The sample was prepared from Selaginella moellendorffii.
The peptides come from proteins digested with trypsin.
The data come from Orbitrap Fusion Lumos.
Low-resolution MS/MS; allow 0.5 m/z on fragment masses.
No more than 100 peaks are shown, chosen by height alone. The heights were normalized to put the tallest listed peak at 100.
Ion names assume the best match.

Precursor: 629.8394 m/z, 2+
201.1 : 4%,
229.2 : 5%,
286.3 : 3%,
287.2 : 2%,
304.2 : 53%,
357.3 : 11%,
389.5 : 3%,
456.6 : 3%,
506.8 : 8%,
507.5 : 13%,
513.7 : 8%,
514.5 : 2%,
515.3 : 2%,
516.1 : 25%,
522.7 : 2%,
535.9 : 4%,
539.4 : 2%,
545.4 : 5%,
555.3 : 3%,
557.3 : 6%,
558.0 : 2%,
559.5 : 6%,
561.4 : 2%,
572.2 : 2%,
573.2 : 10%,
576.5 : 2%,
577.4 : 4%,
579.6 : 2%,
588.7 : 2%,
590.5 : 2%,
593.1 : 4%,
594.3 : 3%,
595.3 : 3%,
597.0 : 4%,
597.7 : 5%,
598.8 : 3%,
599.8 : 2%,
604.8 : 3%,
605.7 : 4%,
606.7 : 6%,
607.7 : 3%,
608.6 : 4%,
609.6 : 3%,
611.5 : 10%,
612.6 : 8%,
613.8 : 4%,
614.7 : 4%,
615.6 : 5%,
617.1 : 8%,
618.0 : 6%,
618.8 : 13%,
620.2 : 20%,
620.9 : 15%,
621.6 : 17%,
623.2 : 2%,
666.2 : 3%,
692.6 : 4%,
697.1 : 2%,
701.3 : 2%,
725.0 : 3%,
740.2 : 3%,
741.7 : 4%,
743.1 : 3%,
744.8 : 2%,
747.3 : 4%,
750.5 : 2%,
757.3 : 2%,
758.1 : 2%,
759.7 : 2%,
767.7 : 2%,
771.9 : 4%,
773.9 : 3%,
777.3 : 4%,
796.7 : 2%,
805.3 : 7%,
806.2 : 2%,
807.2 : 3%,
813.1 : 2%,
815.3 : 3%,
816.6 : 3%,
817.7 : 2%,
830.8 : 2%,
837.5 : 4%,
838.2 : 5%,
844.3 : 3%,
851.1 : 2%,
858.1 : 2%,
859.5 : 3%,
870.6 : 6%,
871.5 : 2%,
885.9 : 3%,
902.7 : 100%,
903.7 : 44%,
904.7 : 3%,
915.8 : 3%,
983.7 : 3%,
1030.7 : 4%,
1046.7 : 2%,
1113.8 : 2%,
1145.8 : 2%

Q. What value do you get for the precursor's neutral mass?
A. The expression (m/z − 1.00728) × 2 evaluates to 1257.664 Da.

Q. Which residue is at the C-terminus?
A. Lysine [K].

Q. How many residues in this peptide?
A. The peptide is 11 residues long.

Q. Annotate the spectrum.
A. 545.4 [y5]; 902.7 [y8 +PLM[Oxidation]]; 516.1 [y9^2 +Q]; 229.2 [b2 +DL]; 357.3 [b3 +Q]; 870.6 [b8]; 983.7 [b9 +L]; 201.1 [a2]; 620.9 [precursor-18^2]; 871.5 [b8 iso1]; 903.7 [y8 iso1]

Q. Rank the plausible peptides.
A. DLQPLM[Oxidation]GVLEK
Confidence: very high

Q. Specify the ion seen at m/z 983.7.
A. m/z 983.7 is due to b9, that is, the first 9 residues (DLQPLMGVL), charge 1+.

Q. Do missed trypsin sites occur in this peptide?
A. There are none.

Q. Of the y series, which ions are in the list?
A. y5, y8 and y9.

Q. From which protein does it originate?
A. CHCH domain-containing protein (SELMODRAFT_411818, D8RJ47), residues 170 to 180 (other genes whose proteins hold it: 1).